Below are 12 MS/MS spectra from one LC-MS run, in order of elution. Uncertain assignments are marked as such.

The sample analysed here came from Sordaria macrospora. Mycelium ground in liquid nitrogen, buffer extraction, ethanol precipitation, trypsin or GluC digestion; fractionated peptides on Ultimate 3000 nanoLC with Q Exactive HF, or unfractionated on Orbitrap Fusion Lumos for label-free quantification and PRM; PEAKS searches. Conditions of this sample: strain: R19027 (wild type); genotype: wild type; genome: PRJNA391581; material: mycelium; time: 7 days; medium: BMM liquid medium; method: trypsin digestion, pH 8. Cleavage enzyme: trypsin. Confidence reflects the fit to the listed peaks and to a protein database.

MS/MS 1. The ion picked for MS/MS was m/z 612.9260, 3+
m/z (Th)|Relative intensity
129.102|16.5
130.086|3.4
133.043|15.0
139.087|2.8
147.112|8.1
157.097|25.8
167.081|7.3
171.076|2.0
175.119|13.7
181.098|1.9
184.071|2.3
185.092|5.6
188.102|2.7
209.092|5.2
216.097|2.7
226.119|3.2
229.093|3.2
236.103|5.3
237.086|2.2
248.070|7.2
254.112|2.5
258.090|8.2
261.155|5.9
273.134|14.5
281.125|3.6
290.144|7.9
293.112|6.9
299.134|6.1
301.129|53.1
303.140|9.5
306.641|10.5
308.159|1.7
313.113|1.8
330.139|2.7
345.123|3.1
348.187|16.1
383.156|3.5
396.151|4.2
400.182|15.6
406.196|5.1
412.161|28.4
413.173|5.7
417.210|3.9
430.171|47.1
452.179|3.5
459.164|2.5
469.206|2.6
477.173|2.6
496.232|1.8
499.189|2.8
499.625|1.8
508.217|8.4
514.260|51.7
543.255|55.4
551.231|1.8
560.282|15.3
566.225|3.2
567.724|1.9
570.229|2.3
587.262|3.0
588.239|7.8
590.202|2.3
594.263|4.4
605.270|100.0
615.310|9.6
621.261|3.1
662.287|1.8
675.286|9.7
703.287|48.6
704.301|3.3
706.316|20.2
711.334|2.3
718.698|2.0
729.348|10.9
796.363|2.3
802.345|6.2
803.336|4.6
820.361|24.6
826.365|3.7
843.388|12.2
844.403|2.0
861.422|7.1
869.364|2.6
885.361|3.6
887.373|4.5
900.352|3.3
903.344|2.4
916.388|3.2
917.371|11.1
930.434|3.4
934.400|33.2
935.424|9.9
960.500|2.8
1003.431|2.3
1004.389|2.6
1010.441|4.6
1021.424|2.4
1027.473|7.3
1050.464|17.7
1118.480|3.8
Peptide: HYELC(+57.02)P(+15.99)SNNTPC(+57.02)SNK
ID confidence: fair, 75%
Other possibilities: none of these - speculative, 25%
Interpreted peaks:
| m/z | ion |
|---|---|
| 147.112 | y1 |
| 261.155 | y2 |
| 348.187 | y3 |
| 508.217 | y4 |
| 605.270 | y5 |
| 303.140 | y5++ |
| 706.316 | y6 |
| 820.361 | y7 |
| 934.400 | y8 |
| 704.301 | y12++ |
| 301.129 | b2 |
| 430.171 | b3 |
| 543.255 | b4 |
| 703.287 | b5 |
| 566.225 | b9++ |
| 129.102 | y1-H2O |
| 130.086 | y1-NH3 |
| 587.262 | y5-H2O |
| 588.239 | y5-NH3 |
| 802.345 | y7-H2O |
| 803.336 | y7-NH3 |
| 916.388 | y8-H2O |
| 917.371 | y8-NH3 |
| 1003.431 | y9-H2O |
| 412.161 | b3-H2O |
| 885.361 | b7-H2O |
| 273.134 | a2 |
| 675.286 | a5 |
| 188.102 | NT-CO internal |
| 216.097 | NT internal |
| 229.093 | NN internal |
| 248.070 | C(+57.02)S internal |
| 258.090 | PC(+57.02) internal |
| 293.112 | YE internal |
| 330.139 | NNT internal |
| 345.123 | PC(+57.02)S internal |
| 406.196 | YEL internal |
| 459.164 | PC(+57.02)SN internal |
| 133.043 | immonium C(cam) |

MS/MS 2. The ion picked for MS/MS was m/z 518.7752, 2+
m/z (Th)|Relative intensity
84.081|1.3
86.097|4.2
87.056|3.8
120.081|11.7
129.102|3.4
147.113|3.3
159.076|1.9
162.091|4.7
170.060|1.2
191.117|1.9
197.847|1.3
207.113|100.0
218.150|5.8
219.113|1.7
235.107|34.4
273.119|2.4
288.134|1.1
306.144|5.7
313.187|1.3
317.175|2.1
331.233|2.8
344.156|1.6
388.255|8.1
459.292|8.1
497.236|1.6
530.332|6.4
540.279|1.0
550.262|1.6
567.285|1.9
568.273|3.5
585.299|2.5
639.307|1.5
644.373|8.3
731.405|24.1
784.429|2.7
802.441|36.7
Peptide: SFASNAAGLAK
ID confidence: firm, 99%
Matched intensity: 93%
Cleavages seen: 9 of 10
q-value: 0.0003
Interpreted peaks:
| m/z | ion |
|---|---|
| 147.113 | y1 |
| 218.150 | y2 |
| 331.233 | y3 |
| 388.255 | y4 |
| 459.292 | y5 |
| 530.332 | y6 |
| 644.373 | y7 |
| 731.405 | y8 |
| 802.441 | y9 |
| 235.107 | b2 |
| 306.144 | b3 |
| 129.102 | y1-H2O |
| 784.429 | y9-H2O |
| 288.134 | b3-H2O |
| 207.113 | a2 |
| 159.076 | AS internal |
| 191.117 | FA-CO internal |
| 219.113 | FA internal |
| 273.119 | ASN internal |
| 313.187 | AAGL internal |
| 344.156 | ASNA internal |
| 84.081 | immonium K-NH3 |
| 86.097 | immonium L/I |
| 87.056 | immonium N |
| 120.081 | immonium F |

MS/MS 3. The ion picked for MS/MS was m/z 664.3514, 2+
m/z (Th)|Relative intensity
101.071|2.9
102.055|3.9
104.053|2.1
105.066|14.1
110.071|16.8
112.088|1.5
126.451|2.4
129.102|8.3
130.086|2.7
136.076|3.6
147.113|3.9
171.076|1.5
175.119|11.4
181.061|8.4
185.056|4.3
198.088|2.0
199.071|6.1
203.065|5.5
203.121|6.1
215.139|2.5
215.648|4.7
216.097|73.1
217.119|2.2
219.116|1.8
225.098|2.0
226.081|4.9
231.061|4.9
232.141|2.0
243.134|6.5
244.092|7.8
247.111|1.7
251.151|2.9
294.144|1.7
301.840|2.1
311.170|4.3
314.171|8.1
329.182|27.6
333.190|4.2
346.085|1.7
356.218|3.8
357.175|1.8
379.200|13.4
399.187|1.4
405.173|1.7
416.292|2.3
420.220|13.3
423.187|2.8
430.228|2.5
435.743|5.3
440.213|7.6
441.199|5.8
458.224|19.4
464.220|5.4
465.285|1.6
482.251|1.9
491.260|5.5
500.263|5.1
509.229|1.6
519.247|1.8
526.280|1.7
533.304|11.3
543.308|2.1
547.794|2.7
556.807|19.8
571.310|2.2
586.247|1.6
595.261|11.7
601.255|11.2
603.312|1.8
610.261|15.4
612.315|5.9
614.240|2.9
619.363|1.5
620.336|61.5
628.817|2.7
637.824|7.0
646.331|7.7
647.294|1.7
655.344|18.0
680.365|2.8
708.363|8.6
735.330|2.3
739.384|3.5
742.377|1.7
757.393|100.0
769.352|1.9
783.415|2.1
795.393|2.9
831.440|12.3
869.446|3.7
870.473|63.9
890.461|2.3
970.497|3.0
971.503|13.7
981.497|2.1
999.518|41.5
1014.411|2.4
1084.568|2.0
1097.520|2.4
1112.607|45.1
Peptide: SQLELHSLSTGR
ID confidence: firm, 99%
Matched intensity: 73%
Cleavages seen: 10 of 11
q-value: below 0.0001
Interpreted peaks:
| m/z | ion |
|---|---|
| 175.119 | y1 |
| 232.141 | y2 |
| 333.190 | y3 |
| 420.220 | y4 |
| 533.304 | y5 |
| 620.336 | y6 |
| 757.393 | y7 |
| 379.200 | y7++ |
| 870.473 | y8 |
| 435.743 | y8++ |
| 999.518 | y9 |
| 500.263 | y9++ |
| 1112.607 | y10 |
| 556.807 | y10++ |
| 216.097 | b2 |
| 329.182 | b3 |
| 458.224 | b4 |
| 571.310 | b5 |
| 708.363 | b6 |
| 795.393 | b7 |
| 603.312 | y6-NH3 |
| 739.384 | y7-H2O |
| 981.497 | y9-H2O |
| 491.260 | y9-H2O++ |
| 547.794 | y10-H2O++ |
| 612.315 | y11-NH3++ |
| 198.088 | b2-H2O |
| 199.071 | b2-NH3 |
| 311.170 | b3-H2O |
| 440.213 | b4-H2O |
| 441.199 | b4-NH3 |
| 890.461 | b8-H2O |
| 430.228 | a4 |
| 655.344 | precursor-H2O++ |
| 215.139 | LE-CO internal |
| 225.098 | HS internal |
| 243.134 | LE internal |
| 251.151 | LH internal |
| 356.218 | LEL internal |
| 101.071 | immonium Q |
| 102.055 | immonium E |
| 110.071 | immonium H |
| 112.088 | immonium R-NH3 |

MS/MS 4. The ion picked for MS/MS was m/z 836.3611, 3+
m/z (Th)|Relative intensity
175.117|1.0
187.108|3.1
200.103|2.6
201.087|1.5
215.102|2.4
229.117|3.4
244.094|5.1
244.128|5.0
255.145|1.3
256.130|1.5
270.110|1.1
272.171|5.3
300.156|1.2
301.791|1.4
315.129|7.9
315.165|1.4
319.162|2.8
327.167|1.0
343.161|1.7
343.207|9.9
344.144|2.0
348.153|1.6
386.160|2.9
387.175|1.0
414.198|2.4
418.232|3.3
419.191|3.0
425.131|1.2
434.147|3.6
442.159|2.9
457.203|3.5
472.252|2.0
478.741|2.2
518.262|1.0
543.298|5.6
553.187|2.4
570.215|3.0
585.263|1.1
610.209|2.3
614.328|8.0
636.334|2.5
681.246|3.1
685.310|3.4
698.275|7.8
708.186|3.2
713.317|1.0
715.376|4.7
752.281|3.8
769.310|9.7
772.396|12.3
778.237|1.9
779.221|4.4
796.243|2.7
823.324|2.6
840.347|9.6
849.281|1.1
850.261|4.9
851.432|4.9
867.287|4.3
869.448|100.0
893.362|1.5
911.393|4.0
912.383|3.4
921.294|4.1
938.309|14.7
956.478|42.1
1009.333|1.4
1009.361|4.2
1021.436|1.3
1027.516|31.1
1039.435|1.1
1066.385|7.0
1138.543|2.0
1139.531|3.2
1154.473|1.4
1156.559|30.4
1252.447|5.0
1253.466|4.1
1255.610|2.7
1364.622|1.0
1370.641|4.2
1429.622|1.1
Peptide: QDS(+79.97)EQGAAAAGADVEASPGTAAEAPR
ID confidence: good, 95%
Matched intensity: 86%
Cleavages seen: 20 of 25
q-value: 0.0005
Interpreted peaks:
| m/z | ion |
|---|---|
| 175.117 | y1 |
| 272.171 | y2 |
| 343.207 | y3 |
| 472.252 | y4 |
| 543.298 | y5 |
| 614.328 | y6 |
| 715.376 | y7 |
| 772.396 | y8 |
| 869.448 | y9 |
| 956.478 | y10 |
| 478.741 | y10++ |
| 1027.516 | y11 |
| 1156.559 | y12 |
| 1255.610 | y13 |
| 1370.641 | y14 |
| 244.094 | b2 |
| 796.243 | b7 |
| 867.287 | b8 |
| 938.309 | b9 |
| 1009.361 | b10 |
| 1066.385 | b11 |
| 1252.447 | b13 |
| 255.145 | y2-NH3 |
| 851.432 | y9-H2O |
| 1138.543 | y12-H2O |
| 1139.531 | y12-NH3 |
| 442.159 | b4-H3PO4 |
| 570.215 | b5-H3PO4 |
| 708.186 | b6-NH3 |
| 698.275 | b7-H3PO4 |
| 778.237 | b7-H2O |
| 779.221 | b7-NH3 |
| 769.310 | b8-H3PO4 |
| 849.281 | b8-H2O |
| 850.261 | b8-NH3 |
| 840.347 | b9-H3PO4 |
| 921.294 | b9-NH3 |
| 911.393 | b10-H3PO4 |
| 1039.435 | b12-H3PO4 |
| 1154.473 | b13-H3PO4 |
| 187.108 | DV-CO internal |
| 200.103 | GAA internal |
| 201.087 | EA internal |
| 215.102 | DV internal |
| 229.117 | VE internal |
| 244.128 | TAA internal |
| 256.130 | ASP internal |
| 300.156 | VEA internal |
| 315.129 | EQG internal |
| 327.167 | PGTA internal |
| 343.161 | GADV internal |
| 344.144 | DVE internal |

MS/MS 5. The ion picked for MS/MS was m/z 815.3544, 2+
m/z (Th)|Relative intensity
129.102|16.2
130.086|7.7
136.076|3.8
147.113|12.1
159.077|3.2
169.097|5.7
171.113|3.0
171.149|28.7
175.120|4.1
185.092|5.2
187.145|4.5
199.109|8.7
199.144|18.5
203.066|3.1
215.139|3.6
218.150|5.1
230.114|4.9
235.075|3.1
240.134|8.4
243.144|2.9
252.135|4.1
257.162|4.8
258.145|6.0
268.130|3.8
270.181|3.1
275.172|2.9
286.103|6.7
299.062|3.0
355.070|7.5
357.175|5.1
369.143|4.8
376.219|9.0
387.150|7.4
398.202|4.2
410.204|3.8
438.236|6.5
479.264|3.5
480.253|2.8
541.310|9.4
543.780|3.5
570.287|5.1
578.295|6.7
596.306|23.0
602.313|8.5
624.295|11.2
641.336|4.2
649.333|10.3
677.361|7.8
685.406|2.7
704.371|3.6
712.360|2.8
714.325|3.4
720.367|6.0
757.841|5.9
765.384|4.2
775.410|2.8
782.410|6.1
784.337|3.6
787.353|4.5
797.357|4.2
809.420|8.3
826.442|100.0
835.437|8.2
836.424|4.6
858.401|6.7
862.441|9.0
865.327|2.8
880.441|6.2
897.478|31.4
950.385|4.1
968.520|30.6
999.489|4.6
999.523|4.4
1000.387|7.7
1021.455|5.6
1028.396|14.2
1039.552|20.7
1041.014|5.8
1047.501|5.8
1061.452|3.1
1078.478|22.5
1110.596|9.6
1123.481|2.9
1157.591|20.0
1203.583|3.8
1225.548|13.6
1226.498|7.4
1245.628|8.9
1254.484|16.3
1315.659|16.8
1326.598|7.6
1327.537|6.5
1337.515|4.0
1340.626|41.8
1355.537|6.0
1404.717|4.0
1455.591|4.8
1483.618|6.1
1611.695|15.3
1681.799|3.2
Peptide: none found

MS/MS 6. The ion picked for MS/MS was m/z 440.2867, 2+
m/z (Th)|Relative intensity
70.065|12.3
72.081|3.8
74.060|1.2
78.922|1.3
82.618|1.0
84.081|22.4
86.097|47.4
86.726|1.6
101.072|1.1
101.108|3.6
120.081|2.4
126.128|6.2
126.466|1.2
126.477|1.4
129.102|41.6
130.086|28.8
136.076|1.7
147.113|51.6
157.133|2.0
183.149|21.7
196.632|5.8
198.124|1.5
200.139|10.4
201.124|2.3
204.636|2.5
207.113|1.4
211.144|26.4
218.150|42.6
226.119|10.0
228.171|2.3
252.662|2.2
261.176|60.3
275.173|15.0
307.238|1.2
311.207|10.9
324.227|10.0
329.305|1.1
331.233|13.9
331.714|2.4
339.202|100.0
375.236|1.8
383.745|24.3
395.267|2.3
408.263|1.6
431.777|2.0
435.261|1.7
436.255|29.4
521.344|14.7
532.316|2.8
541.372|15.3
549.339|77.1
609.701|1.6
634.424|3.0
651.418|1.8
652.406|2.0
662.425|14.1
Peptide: KLD(-18.01)IPLAK
ID confidence: fair, 80%
Other possibilities: none of these - speculative, 20%
Interpreted peaks:
| m/z | ion |
|---|---|
| 147.113 | y1 |
| 218.150 | y2 |
| 331.233 | y3 |
| 541.372 | y5 |
| 339.202 | b3 |
| 549.339 | b5 |
| 275.173 | b5++ |
| 662.425 | b6 |
| 331.714 | b6++ |
| 129.102 | y1-H2O |
| 130.086 | y1-NH3 |
| 200.139 | y2-H2O |
| 201.124 | y2-NH3 |
| 435.261 | b4-NH3 |
| 532.316 | b5-NH3 |
| 101.108 | a1 |
| 311.207 | a3 |
| 521.344 | a5 |
| 634.424 | a6 |
| 431.777 | precursor-NH3++ |
| 183.149 | IP-CO internal |
| 211.144 | IP internal |
| 324.227 | IPL internal |
| 395.267 | IPLA internal |
| 70.065 | immonium P |
| 84.081 | immonium K-NH3 |
| 86.097 | immonium L/I |

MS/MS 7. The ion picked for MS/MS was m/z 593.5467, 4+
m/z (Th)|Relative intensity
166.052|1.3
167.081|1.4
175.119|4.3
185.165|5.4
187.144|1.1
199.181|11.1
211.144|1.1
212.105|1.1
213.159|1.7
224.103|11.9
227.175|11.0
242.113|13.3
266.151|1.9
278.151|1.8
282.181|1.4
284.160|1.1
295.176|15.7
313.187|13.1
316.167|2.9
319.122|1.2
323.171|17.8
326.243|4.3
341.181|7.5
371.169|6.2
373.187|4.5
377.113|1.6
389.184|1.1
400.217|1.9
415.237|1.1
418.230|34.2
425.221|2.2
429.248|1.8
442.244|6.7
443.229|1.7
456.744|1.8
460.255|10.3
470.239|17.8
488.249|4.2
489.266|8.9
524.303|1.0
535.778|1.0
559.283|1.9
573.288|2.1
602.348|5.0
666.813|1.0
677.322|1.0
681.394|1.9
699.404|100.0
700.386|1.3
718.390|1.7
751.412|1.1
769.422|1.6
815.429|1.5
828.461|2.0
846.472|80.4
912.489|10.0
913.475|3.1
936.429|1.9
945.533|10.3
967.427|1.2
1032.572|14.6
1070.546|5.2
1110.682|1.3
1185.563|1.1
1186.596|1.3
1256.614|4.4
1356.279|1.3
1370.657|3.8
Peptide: ILVLSEC(+57.02)WNADGTPNKFNHR
ID confidence: good, 90%
Matched intensity: 13%
Cleavages seen: 10 of 19
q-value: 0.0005
Interpreted peaks:
| m/z | ion |
|---|---|
| 175.119 | y1 |
| 573.288 | y4 |
| 912.489 | y7 |
| 456.744 | y7++ |
| 1070.546 | y9 |
| 535.778 | y9++ |
| 1185.563 | y10 |
| 1256.614 | y11 |
| 1370.657 | y12 |
| 227.175 | b2 |
| 326.243 | b3 |
| 815.429 | b7 |
| 1186.596 | b10 |
| 677.322 | y12-NH3++ |
| 199.181 | a2 |

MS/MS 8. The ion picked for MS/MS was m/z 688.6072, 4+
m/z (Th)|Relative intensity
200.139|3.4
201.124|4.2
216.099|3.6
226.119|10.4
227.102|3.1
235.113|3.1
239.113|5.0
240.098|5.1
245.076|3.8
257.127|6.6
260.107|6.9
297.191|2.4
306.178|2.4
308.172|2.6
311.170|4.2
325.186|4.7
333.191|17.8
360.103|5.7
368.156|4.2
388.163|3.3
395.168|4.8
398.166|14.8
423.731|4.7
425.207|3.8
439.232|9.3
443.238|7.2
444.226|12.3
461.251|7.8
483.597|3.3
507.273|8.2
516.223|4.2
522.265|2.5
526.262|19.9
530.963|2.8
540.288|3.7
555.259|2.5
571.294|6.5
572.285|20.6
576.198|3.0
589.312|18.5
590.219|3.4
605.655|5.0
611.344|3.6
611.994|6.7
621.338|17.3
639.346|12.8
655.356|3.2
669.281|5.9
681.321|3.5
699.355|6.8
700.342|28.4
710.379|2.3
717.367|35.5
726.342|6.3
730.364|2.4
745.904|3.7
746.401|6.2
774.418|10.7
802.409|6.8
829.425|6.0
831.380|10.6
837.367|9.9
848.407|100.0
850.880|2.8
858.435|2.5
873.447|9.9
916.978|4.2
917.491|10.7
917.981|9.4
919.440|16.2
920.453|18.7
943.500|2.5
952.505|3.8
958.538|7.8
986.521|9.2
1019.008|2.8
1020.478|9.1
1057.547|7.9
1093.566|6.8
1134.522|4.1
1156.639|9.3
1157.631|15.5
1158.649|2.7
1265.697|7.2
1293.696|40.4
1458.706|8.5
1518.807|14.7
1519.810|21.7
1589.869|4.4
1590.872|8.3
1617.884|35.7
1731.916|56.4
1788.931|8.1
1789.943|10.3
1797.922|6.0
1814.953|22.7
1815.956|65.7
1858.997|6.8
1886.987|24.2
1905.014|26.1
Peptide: KN(-17.03)GDKIYAIAVHPGAVNTAMQQQWK
ID confidence: fair, 65%
Other possibilities: none of these - speculative, 35%
Interpreted peaks:
| m/z | ion |
|---|---|
| 333.191 | y2 |
| 461.251 | y3 |
| 589.312 | y4 |
| 717.367 | y5 |
| 848.407 | y6 |
| 919.440 | y7 |
| 1134.522 | y9 |
| 1458.706 | y13 |
| 226.119 | b2 |
| 398.166 | b4 |
| 526.262 | b5 |
| 639.346 | b6 |
| 802.409 | b7 |
| 873.447 | b8 |
| 986.521 | b9 |
| 1156.639 | b11 |
| 1293.696 | b12 |
| 1518.807 | b15 |
| 1617.884 | b16 |
| 1731.916 | b17 |
| 916.978 | b18++ |
| 952.505 | b19++ |
| 443.238 | y3-H2O |
| 444.226 | y3-NH3 |
| 571.294 | y4-H2O |
| 572.285 | y4-NH3 |
| 700.342 | y5-NH3 |
| 831.380 | y6-NH3 |
| 621.338 | b6-H2O |
| 311.170 | b6-H2O++ |
| 1814.953 | b18-H2O |
| 1815.956 | b18-NH3 |
| 1886.987 | b19-NH3 |
| 943.500 | b19-H2O++ |
| 774.418 | a7 |
| 958.538 | a9 |
| 1265.697 | a12 |
| 1589.869 | a16 |
| 216.099 | NT internal |
| 257.127 | QQ internal |
| 260.107 | MQ internal |
| 308.172 | AVH internal |
| 325.186 | PGAV internal |
| 388.163 | MQQ internal |
| 439.232 | PGAVN internal |
| 516.223 | MQQQ internal |
| 1519.810 | b15 M+1 |
| 1590.872 | a16 M+1 |

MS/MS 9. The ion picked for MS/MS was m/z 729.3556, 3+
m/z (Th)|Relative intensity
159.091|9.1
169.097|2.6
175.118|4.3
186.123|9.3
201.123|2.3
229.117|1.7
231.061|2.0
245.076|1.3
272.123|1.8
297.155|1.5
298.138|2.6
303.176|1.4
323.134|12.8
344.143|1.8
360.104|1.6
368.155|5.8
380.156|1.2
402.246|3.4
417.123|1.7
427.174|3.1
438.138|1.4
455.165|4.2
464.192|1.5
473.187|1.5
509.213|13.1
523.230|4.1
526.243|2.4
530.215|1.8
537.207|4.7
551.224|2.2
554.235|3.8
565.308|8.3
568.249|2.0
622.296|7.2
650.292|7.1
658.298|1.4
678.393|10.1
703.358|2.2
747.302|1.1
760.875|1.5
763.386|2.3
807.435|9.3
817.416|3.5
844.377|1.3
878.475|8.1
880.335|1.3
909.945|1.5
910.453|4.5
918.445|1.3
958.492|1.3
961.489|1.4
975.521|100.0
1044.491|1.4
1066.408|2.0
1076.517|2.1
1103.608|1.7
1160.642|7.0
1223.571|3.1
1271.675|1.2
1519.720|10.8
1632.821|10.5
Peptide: VD(-18.01)GNWLDDEGKPAELYVQR
ID confidence: fair, 70%
Other possibilities: none of these - speculative, 30%
Interpreted peaks:
| m/z | ion |
|---|---|
| 175.118 | y1 |
| 303.176 | y2 |
| 402.246 | y3 |
| 565.308 | y4 |
| 678.393 | y5 |
| 807.435 | y6 |
| 878.475 | y7 |
| 975.521 | y8 |
| 1103.608 | y9 |
| 1160.642 | y10 |
| 1519.720 | y13 |
| 1632.821 | y14 |
| 909.945 | y15++ |
| 368.155 | b4 |
| 554.235 | b5 |
| 958.492 | y8-NH3 |
| 1271.675 | y11-H2O |
| 537.207 | b5-NH3 |
| 650.292 | b6-NH3 |
| 880.335 | b8-NH3 |
| 1066.408 | b10-NH3 |
| 169.097 | a2 |
| 526.243 | a5 |
| 186.123 | GK internal |
| 201.123 | LD-CO internal |
| 229.117 | LD internal |
| 231.061 | DD internal |
| 245.076 | DE internal |
| 298.138 | PAE internal |
| 344.143 | LDD internal |
| 360.104 | DDE internal |
| 417.123 | DDEG internal |
| 455.165 | D(-18.01)GNW internal |
| 473.187 | LDDE internal |
| 159.091 | immonium W |

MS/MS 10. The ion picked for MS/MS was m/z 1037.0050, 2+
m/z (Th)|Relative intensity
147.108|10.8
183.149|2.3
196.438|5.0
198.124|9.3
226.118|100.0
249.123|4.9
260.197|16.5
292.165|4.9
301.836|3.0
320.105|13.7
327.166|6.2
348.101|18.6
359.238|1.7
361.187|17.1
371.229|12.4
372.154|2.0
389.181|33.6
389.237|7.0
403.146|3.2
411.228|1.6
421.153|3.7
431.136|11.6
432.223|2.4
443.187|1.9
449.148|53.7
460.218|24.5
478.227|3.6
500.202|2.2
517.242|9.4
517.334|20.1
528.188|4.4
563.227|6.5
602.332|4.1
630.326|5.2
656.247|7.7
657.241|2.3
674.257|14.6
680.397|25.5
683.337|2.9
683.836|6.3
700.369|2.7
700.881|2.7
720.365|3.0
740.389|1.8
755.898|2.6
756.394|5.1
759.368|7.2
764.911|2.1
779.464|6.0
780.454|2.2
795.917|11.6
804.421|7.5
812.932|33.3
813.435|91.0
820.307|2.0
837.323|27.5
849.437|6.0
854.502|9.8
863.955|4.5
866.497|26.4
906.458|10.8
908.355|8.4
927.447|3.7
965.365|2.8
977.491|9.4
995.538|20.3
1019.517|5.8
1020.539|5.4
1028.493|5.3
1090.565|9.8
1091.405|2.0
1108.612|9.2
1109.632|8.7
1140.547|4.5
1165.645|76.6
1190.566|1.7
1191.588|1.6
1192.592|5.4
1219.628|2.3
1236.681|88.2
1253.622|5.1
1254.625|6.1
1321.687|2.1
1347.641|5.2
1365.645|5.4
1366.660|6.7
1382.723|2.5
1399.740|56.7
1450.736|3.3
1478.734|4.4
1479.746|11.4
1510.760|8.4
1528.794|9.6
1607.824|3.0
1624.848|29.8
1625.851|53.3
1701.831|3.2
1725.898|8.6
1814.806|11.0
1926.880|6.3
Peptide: C(+39.99)GFTPQYAGLESVYKEIK
ID confidence: fair, 70%
Other possibilities: none of these - speculative, 30%
Interpreted peaks:
| m/z | ion |
|---|---|
| 260.197 | y2 |
| 389.237 | y3 |
| 517.334 | y4 |
| 680.397 | y5 |
| 779.464 | y6 |
| 866.497 | y7 |
| 995.538 | y8 |
| 1108.612 | y9 |
| 1165.645 | y10 |
| 1236.681 | y11 |
| 1399.740 | y12 |
| 700.369 | y12++ |
| 1624.848 | y14 |
| 812.932 | y14++ |
| 1725.898 | y15 |
| 348.101 | b3 |
| 449.148 | b4 |
| 674.257 | b6 |
| 837.323 | b7 |
| 908.355 | b8 |
| 1926.880 | b17 |
| 371.229 | y3-H2O |
| 1382.723 | y12-NH3 |
| 1510.760 | y13-NH3 |
| 755.898 | y13-NH3++ |
| 1607.824 | y14-NH3 |
| 804.421 | y14-NH3++ |
| 431.136 | b4-H2O |
| 528.188 | b5-H2O |
| 656.247 | b6-H2O |
| 657.241 | b6-NH3 |
| 320.105 | a3 |
| 421.153 | a4 |
| 1028.493 | precursor-NH3++ |
| 198.124 | PQ-CO internal |
| 226.118 | PQ internal |
| 249.123 | FT internal |
| 292.165 | YK internal |
| 327.166 | TPQ internal |
| 389.181 | PQY internal |
| 460.218 | PQYA internal |
| 517.242 | PQYAG internal |
| 630.326 | PQYAGL internal |
| 1625.851 | y14 M+1 |

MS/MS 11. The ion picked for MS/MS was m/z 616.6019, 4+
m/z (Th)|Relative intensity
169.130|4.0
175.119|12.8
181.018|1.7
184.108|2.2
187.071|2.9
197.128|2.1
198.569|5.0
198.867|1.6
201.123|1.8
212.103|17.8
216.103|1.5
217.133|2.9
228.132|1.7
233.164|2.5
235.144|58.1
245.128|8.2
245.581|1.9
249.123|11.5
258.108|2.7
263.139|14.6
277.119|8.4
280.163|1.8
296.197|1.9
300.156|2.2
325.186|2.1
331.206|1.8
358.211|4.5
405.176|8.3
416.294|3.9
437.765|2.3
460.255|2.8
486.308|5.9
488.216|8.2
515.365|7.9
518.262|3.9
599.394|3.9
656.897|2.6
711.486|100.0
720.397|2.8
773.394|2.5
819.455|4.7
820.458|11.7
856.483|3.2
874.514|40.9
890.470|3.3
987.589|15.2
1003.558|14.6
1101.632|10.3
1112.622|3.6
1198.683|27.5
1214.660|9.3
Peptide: YVFEQLKPFLPNIM(+31.99)PVVIKR
ID confidence: tentative, 40%
Other possibilities: none of these - tentative, 60%
Interpreted peaks:
| m/z | ion |
|---|---|
| 175.119 | y1 |
| 416.294 | y3 |
| 515.365 | y4 |
| 711.486 | y6 |
| 874.514 | y7 |
| 437.765 | y7++ |
| 987.589 | y8 |
| 1101.632 | y9 |
| 1198.683 | y10 |
| 263.139 | b2 |
| 245.128 | b2-H2O |
| 890.470 | b7-H2O |
| 235.144 | a2 |
| 184.108 | PN-CO internal |
| 197.128 | PV internal |
| 212.103 | PN internal |
| 228.132 | NI internal |
| 249.123 | FE-CO internal |
| 258.108 | EQ internal |
| 277.119 | FE internal |
| 296.197 | PVV internal |
| 325.186 | LPN internal |
| 358.211 | PFL internal |
| 405.176 | FEQ internal |
| 486.308 | LKPF internal |
| 488.216 | PNIM(+31.99) internal |
| 518.262 | FEQL internal |

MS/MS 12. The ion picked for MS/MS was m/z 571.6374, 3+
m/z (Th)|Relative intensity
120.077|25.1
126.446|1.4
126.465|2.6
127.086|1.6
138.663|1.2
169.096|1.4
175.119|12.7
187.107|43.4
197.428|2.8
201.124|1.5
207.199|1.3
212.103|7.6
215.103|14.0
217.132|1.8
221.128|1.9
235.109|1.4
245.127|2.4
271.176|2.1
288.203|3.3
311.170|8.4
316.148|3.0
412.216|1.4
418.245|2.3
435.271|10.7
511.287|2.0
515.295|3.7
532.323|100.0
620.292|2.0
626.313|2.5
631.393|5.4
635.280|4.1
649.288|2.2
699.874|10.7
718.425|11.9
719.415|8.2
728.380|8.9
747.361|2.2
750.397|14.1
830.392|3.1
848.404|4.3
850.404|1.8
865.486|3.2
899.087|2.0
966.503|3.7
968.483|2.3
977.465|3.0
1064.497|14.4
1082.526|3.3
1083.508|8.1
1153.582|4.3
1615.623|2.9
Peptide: no confident match